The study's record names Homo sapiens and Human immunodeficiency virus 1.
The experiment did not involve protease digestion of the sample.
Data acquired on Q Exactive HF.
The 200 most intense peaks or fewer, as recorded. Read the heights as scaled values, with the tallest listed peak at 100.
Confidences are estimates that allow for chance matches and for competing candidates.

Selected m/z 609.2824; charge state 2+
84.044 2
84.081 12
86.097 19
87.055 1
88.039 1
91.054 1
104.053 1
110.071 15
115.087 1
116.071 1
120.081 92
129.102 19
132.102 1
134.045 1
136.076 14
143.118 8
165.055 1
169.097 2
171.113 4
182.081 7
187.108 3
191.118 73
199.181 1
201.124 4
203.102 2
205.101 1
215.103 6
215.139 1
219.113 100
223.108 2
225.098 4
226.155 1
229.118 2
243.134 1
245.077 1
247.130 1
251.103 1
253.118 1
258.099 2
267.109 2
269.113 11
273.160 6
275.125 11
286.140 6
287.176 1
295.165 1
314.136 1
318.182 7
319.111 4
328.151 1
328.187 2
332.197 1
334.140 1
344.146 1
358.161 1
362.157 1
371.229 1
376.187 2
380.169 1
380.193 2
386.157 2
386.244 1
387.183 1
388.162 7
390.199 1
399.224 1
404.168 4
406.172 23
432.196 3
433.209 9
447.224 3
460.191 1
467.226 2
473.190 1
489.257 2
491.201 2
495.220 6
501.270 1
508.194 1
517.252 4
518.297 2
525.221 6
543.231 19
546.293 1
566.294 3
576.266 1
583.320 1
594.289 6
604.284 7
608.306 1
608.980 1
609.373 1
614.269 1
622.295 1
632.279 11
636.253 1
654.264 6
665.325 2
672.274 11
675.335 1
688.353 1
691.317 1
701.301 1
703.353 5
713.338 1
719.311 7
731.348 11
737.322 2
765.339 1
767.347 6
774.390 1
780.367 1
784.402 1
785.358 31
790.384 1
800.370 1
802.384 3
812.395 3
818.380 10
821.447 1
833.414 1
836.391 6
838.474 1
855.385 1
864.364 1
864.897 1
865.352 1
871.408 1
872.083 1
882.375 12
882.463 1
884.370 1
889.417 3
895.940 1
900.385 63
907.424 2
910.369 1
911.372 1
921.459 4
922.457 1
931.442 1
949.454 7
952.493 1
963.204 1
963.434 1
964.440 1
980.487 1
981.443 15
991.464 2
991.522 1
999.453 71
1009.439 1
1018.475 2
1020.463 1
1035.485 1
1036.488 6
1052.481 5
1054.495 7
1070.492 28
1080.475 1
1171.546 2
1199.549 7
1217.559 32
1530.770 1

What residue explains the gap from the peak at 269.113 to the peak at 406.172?
That is a gap of 137.059, so it matches histidine (H) (residue mass 137.059).

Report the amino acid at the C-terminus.
Y (tyrosine).

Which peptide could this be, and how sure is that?
FAVDLEHHSY (confidence 0.99)

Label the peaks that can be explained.
ion	m/z
immonium E-H2O	84.044
immonium L/I	86.097
immonium D	88.039
immonium H	110.071
immonium F	120.081
immonium Y	136.076
AV-CO internal	143.118
AV internal	171.113
y1	182.081
VD-CO internal	187.108
a2	191.118
DL-CO internal	201.124
VD internal	215.103
LE-CO internal	215.139
b2	219.113
HS internal	225.098
DL internal	229.118
LE internal	243.134
HH-CO internal	247.130
y2-H2O	251.103
EH internal	267.109
y2	269.113
HH internal	275.125
AVD internal	286.140
b3	318.182
VDL internal	328.187
HHS-H2O internal	344.146
DLE internal	358.161
HHS internal	362.157
LEH internal	380.193
EHH-H2O internal	386.157
y3-H2O	388.162
AVDL internal	399.224
EHH internal	404.168
y3	406.172
b4	433.209
EHHS internal	491.201
DLEH internal	495.220
LEHH internal	517.252
a5	518.297
y4-H2O	525.221
y4	543.231
b5	546.293
y5-H2O	654.264
y5	672.274
b6	675.335
y6-H2O	767.347
a7	784.402
y6	785.358
b7	812.395
y7-H2O	882.375
y7	900.385
a8	921.459
a8 isotope	922.457
b8-H2O	931.442
b8	949.454
y8-H2O	981.443
y8	999.453
b9-H2O	1018.475
b9	1036.488
y9-H2O	1052.481
y9	1070.492
precursor	1217.559
Probable second peptide in the scan: LPRTDYSFHKFHYL/3 at m/z 608.65, with y1 132.102, y2 295.165, b5 583.320, b7 833.414, b8 980.487, y7 991.522